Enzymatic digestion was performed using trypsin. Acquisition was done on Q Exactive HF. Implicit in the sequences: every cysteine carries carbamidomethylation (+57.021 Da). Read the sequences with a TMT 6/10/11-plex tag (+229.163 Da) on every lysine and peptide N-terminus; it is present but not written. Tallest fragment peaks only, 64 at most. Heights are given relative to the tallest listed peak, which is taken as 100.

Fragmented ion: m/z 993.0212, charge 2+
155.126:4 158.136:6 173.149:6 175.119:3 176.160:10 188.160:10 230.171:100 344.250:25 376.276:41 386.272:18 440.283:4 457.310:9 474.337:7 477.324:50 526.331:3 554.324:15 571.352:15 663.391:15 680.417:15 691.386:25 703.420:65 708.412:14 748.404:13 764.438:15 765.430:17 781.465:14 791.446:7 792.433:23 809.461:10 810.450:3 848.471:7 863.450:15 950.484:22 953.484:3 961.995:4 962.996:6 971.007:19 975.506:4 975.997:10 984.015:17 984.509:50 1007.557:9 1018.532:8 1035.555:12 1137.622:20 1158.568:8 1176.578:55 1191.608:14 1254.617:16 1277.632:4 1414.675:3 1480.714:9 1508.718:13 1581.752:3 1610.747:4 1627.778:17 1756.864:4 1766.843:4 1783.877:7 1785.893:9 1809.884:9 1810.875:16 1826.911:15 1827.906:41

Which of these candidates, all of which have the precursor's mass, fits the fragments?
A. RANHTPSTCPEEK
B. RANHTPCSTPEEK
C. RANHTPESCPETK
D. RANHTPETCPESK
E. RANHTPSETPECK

Candidate C, RANHTPESCPETK. How many b and y ions match? 11 for A, 11 for B, 15 for C, 11 for D and 10 for E.

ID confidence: confident, 99%
Annotation:
intact tag: 230.171
y(1): 376.276
b(1): 386.272
b(2)-NH3: 440.283
b(2): 457.310
y(2): 477.324
b(3)-NH3: 554.324
b(3): 571.352
a(4): 680.417
b(4)-NH3: 691.386
y(4): 703.420
b(4): 708.412
a(5): 781.465
b(5)-H2O: 791.446
b(5)-NH3: 792.433
b(5): 809.461
y(5): 863.450
y(6): 950.484
parent-H2O(2+): 984.015
parent-NH3(2+): 984.509
a(7): 1007.557
b(7)-NH3: 1018.532
b(7): 1035.555
y(8)-H2O: 1158.568
y(8): 1176.578
y(9): 1277.632
y(10): 1414.675
a(11): 1480.714
b(11): 1508.718
y(12)-H2O: 1581.752